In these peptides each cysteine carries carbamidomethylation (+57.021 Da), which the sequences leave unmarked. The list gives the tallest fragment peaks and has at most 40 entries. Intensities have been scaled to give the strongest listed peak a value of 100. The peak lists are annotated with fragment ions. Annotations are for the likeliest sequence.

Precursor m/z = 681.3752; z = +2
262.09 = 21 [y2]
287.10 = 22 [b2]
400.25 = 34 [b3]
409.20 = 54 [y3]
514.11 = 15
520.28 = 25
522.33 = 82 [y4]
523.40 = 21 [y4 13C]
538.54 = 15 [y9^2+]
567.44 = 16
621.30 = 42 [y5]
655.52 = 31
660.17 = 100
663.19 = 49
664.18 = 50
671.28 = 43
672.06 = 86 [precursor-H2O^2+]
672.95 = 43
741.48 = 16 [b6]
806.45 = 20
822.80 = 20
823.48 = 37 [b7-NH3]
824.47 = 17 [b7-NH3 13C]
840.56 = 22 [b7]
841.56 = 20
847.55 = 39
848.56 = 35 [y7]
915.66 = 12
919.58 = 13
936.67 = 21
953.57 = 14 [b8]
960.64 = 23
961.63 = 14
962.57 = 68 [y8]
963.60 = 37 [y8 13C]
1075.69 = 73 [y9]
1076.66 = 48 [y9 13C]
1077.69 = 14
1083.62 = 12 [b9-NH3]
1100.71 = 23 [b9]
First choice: DK[Carbamyl]LNNLVLFDK - 0.85; alternatively [Carbamyl]-DKLNNLVLFDK - 0.05
Localization is not certain.
Molecular formula: C61H100N16O19 | Error: +0.6 ppm | Matched intensity: 58% | Backbone bonds with an ion: 7 of 10 | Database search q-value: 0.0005 | Protein: Small ribosomal subunit protein eS25 (RPS25, P62851) | Location: 42-52 | Measured neutral mass: 1360.736 Da | Order taken from the database: D1-K2, N5-L6, D10-K11

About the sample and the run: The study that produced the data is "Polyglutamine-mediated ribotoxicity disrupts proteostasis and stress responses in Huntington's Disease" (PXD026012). Species in the dataset: Homo sapiens and Mus musculus. Recorded for this sample: method: CID, ion trap MS/MS peak list (MaxQuant). Proteolysis: trypsin. Low-resolution MS/MS; allow 0.5 m/z on fragment masses.